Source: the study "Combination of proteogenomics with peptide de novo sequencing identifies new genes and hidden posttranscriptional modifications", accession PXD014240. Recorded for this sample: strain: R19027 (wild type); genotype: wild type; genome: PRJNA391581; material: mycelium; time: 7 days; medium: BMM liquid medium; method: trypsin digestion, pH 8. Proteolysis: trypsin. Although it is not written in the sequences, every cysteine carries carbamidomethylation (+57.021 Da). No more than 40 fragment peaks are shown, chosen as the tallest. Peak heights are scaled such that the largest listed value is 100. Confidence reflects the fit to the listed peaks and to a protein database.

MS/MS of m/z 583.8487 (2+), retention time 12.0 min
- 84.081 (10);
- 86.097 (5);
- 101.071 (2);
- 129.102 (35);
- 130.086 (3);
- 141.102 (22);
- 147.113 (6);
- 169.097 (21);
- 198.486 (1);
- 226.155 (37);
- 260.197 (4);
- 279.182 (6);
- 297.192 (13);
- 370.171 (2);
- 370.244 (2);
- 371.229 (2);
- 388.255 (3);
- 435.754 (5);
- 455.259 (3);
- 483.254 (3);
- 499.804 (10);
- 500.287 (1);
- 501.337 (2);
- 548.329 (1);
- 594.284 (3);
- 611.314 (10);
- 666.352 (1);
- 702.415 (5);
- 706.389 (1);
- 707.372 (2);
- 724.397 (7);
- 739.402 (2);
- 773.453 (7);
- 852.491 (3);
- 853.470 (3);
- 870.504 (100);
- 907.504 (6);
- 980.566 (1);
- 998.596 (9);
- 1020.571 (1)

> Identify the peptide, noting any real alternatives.
APKPASNLQIK
Match confidence: very high, 99%

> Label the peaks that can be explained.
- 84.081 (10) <imm. K-NH3>;
- 86.097 (5) <imm. L/I>;
- 101.071 (2) <imm. Q>;
- 129.102 (35) <y1-H2O>;
- 130.086 (3) <y1-NH3>;
- 141.102 (22) <a2>;
- 147.113 (6) <y1>;
- 169.097 (21) <b2>;
- 198.486 (1) <none>;
- 226.155 (37) <internal PK>;
- 260.197 (4) <y2>;
- 279.182 (6) <b3-H2O>;
- 297.192 (13) <b3>;
- 370.171 (2) <internal PASN>;
- 370.244 (2) <y3-H2O>;
- 371.229 (2) <y3-NH3>;
- 388.255 (3) <y3>;
- 435.754 (5) <y8^2>;
- 455.259 (3) <none>;
- 483.254 (3) <internal PASNL>;
- 499.804 (10) <y9^2>;
- 500.287 (1) <none>;
- 501.337 (2) <y4>;
- 548.329 (1) <y10^2>;
- 594.284 (3) <none>;
- 611.314 (10) <internal PASNLQ>;
- 666.352 (1) <b7>;
- 702.415 (5) <y6>;
- 706.389 (1) <none>;
- 707.372 (2) <none>;
- 724.397 (7) <none>;
- 739.402 (2) <none>;
- 773.453 (7) <y7>;
- 852.491 (3) <y8-H2O>;
- 853.470 (3) <y8-NH3>;
- 870.504 (100) <y8>;
- 907.504 (6) <b9>;
- 980.566 (1) <none>;
- 998.596 (9) <y9>;
- 1020.571 (1) <b10>

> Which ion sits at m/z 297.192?
The peak at m/z 297.192 comes from b3, that is, the first 3 residues (APK), charge 1+.

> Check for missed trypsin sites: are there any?
No missed cleavages.

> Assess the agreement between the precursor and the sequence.
Calculation gives m/z 583.8482, hence an error of +0.8 ppm.

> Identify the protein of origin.
Histidine--tRNA ligase, mitochondrial (SMACR_05873, A0A8S8ZJA7), residues 70 to 80.